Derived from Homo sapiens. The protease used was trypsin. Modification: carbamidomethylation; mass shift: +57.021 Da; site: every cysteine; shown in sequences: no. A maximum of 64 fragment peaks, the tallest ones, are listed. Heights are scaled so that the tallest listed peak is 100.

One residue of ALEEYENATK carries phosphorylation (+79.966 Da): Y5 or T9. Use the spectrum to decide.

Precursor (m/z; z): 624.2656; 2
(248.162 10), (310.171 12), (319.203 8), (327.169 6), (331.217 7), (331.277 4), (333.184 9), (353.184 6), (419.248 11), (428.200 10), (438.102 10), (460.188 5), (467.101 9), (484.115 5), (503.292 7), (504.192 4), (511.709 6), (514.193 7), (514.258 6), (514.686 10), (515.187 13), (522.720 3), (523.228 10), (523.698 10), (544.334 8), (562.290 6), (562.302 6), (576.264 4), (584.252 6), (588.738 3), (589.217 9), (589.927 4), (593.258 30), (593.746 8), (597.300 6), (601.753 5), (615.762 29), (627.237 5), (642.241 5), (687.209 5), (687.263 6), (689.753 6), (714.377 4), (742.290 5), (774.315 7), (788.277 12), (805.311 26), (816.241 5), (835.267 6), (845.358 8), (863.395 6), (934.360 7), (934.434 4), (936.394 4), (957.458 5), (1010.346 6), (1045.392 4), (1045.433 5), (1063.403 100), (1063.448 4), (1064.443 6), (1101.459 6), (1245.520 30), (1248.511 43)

It is on Y5, making the peptide ALEEY(+79.97)ENATK. The observation of y2 at 248.162, y3 at 319.203 and y5 at 562.290 is consistent with Y5 and inconsistent with T9.

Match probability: 0.99
What each peak is: 1063.403 -> y8 | 615.762 -> p-NH3++ | 805.311 -> y6 | 788.277 -> y6-NH3 | 248.162 -> y2 | 523.698 -> y8-NH3++ | 319.203 -> y3 | 934.360 -> y7 | 562.290 -> y5 | 1045.392 -> y8-H2O | 588.738 -> y9++